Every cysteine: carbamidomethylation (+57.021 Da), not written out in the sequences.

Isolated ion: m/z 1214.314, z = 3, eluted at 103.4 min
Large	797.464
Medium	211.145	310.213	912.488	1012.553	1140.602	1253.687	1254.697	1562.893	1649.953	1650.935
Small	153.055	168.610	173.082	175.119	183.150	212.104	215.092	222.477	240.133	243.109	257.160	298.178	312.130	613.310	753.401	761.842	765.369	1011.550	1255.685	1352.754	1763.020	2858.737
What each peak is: y1 +R 175.119; y7 797.464; y8 +D 912.488; y10 +EV 1140.602; y11 +L 1253.687; y12 +V 1352.754; y14 +PL 1562.893; y16 +LS 1763.020; y2-NH3 257.160; PL-CO internal 183.150; PL internal 211.145; PN internal 212.104; NQ internal 243.109; LSP internal 298.178; PLV internal 310.213; y11 M+1 1254.697
Candidate: GGYGGASGMGGITAVTVNQSLLSPLVLEVDPNIQAVR, probability 0.90
PTMs: none; Chemical formula: C158H262N44O52S; Monoisotopic mass: 3639.8930 Da; Source protein: Keratin, type II cytoskeletal 8 (KRT8, P05787); Location: 52-88; Measured neutral mass: 3639.920 Da; Residues whose order the peaks leave open: G1-L21, L22-S23, P24-L25, E28-V29, P31-V36

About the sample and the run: Sample organism: Homo sapiens. Recorded for this sample: extract: multiplexed inhibitor bead enrichment, on-bead trypsin digestion; method: Q Exactive LC-MS/MS. Fragmentation was carried out by HCD.